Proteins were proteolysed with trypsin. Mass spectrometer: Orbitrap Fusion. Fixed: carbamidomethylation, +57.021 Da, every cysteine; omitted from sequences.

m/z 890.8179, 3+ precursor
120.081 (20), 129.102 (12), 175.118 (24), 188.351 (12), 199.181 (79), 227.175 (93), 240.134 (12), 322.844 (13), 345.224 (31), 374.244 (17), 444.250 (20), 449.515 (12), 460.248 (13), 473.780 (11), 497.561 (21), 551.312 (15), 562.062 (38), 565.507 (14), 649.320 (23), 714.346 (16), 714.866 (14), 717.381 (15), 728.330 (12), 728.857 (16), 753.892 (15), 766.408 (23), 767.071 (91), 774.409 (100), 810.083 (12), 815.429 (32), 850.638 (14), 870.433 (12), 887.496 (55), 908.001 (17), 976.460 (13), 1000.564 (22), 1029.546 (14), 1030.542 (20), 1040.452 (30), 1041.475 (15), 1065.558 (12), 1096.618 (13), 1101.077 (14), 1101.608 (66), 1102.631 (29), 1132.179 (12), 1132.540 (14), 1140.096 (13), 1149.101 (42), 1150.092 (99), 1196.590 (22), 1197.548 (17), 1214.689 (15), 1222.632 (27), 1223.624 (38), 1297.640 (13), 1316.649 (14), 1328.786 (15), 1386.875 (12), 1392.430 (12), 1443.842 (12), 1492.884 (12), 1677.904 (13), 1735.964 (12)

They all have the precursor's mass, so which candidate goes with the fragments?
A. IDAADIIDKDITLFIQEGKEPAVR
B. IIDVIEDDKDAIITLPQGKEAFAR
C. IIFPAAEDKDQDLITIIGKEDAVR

IIFPAAEDKDQDLITIIGKEDAVR, candidate C. A count of matched b and y ions gives 2 for A, 4 for B and 17 for C.

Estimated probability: 99%
Fragment ions: 175.118 (y1), 345.224 (y3), 460.248 (y4), 717.381 (y6), 774.409 (y7), 887.496 (y8), 444.250 (y8++), 1000.564 (y9), 1101.608 (y10), 551.312 (y10++), 1214.689 (y11), 1029.546 (y18++), 1149.101 (y21++), 1222.632 (y22++), 815.429 (y22+++), 227.175 (b2), 374.244 (b3), 728.857 (b13++), 1140.096 (y21-H2O++), 199.181 (a2), 240.134 (internal PAA), 120.081 (imm F)